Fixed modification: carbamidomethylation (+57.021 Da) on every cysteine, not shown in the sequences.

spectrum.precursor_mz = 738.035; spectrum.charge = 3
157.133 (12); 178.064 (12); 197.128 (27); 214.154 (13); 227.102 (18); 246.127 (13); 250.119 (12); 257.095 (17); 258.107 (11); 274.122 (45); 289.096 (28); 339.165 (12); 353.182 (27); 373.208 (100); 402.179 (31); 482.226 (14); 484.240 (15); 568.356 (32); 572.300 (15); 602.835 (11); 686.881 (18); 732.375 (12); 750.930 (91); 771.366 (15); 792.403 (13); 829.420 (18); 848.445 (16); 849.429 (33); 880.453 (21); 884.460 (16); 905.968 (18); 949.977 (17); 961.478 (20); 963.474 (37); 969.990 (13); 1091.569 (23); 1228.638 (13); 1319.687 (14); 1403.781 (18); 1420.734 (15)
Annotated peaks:
227.102: int PE
246.127: a2
274.122: b2
289.096: int CQ
373.208: y3
402.179: b3
484.240: y4-NH3
572.300: y5
602.835: y10 2+
732.375: precursor-NH3 3+
792.403: y13 2+
848.445: y7
849.429: y14 2+
905.968: y15 2+
961.478: y16-NH3 2+
963.474: y8
969.990: y16 2+
1091.569: y9
1319.687: y11
1420.734: y12
Peptide: LCQLNYTDIKDYLAQPEK
Assignment confidence: 0.99
Close rivals: n/a
Mods: only the fixed ones | Molecular formula: C98H154N24O32S | Calculated mass: 2211.0882 Da | Intensity explained: 54% | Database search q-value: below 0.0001 | Protein: NAD-capped RNA hydrolase NUDT12 (NUDT12, Q9BQG2) | Species: Homo sapiens | Precursor neutral mass: 2211.083 Da | Order not shown by the fragments: L1-C2, Y12-L13, A14-Q15, P16-K18

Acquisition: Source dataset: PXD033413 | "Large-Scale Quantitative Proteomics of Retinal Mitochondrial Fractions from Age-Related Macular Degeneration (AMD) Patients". Taxonomy: Homo sapiens. Recorded for this sample: material: retinal pigment epithelium, organelle-enriched fraction; clinical group: no AMD (Minnesota Grading System stage 1). Proteolysis: trypsin. Mass spectrometer: Orbitrap Fusion Lumos.